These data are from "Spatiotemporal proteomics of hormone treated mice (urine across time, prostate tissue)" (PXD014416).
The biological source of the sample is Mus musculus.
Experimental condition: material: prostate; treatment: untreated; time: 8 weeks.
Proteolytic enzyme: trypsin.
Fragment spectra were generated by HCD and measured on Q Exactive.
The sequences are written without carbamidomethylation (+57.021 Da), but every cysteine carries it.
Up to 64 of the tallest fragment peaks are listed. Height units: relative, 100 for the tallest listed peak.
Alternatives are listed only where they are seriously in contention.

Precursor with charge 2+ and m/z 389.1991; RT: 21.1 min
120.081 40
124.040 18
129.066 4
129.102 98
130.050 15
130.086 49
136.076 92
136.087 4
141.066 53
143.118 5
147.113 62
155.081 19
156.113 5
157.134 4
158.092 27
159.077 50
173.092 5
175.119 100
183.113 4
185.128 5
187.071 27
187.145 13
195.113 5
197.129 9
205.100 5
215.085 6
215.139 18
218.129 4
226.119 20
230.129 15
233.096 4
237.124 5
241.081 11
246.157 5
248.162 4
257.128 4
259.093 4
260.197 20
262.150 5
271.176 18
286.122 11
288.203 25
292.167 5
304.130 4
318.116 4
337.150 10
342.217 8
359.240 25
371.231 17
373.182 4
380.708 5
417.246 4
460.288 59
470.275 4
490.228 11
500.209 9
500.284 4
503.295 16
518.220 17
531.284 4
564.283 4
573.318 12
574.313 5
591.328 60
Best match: GEMTALR (prob. 99%)
Modified residues: none; Theoretical neutral mass: 776.3851 Da; Mass error: -1.8 ppm; Intensity explained: 36%; Protein match: Cytoplasmic dynein 1 heavy chain 1 (Dync1h1, Q9JHU4); Residues whose order the peaks leave open: G1-E2
Identified fragments: 158.09 [y1-NH3]; 159.08 [a2]; 175.12 [y1]; 187.07 [b2]; 271.18 [y2-NH3]; 286.12 [internal MTA-H2O]; 288.20 [y2]; 304.13 [internal MTA]; 342.22 [y3-NH3]; 359.24 [y3]; 460.29 [y4]; 573.32 [y5-H2O]; 591.33 [y5]